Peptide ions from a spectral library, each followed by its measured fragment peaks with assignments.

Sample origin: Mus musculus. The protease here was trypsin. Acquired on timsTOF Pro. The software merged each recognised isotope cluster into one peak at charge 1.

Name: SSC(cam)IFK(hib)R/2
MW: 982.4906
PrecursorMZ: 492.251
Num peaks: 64
190.884 6
219.109 5
219.149 3
229.153 7
244.161 4
292.167 4
298.135 5
317.088 27 b3-H2O
335.101 8 b3
335.148 4
369.189 5
389.252 11 y2
393.672 4
395.707 5
396.706 7 y5-NH3^2
402.711 5
403.174 6
410.712 6
448.186 9 b4
466.195 9
467.002 7
467.190 10
482.772 5
483.747 7 p-NH3^2
484.328 5
485.573 5
521.213 5
536.320 100 y3
559.382 4
560.358 5
571.692 4
598.315 4
607.325 5
614.337 4
619.338 5
621.337 6
632.393 4
649.341 5
649.402 64 y4
659.440 7
661.892 5
666.305 64
669.294 9
672.299 4
723.330 3
756.353 3
765.371 64
768.391 9
772.373 13
775.355 4
786.513 5
791.382 7 b6-H2O
809.377 4 b6
809.430 73 y5
834.890 6
846.490 4
871.518 4
896.461 12 y6
909.362 4
912.444 16
966.445 7
982.634 17
984.423 7
1076.120 4
Match probability: 90%